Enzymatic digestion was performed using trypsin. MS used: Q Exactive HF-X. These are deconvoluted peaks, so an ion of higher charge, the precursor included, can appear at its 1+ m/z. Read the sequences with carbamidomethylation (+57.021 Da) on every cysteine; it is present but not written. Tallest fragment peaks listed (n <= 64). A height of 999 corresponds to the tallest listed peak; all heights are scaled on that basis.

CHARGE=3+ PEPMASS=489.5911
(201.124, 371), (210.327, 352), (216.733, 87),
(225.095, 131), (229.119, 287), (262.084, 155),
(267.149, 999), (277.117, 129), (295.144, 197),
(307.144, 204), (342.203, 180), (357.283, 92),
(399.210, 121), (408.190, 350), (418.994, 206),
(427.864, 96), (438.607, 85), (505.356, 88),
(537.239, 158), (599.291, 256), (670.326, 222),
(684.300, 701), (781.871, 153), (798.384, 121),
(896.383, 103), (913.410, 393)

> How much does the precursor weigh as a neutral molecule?
A neutral mass of 1465.751 Da follows from (m/z − 1.00728) × 3.

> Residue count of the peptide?
It has 13 residues.

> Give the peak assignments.
399.210  y3
599.291  y5
670.326  y6
798.384  y7
913.410  y8
342.203  b3
896.383  y8-NH3

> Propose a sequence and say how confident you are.
ILDLVDQAAESHR
Est. probability: 0.99

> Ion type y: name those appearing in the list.
y3, y5, y6, y7 and y8.

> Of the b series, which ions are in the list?
b3.

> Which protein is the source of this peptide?
GTPase Der (der, B1XLH8, Picosynechococcus sp.), residues 340 to 352.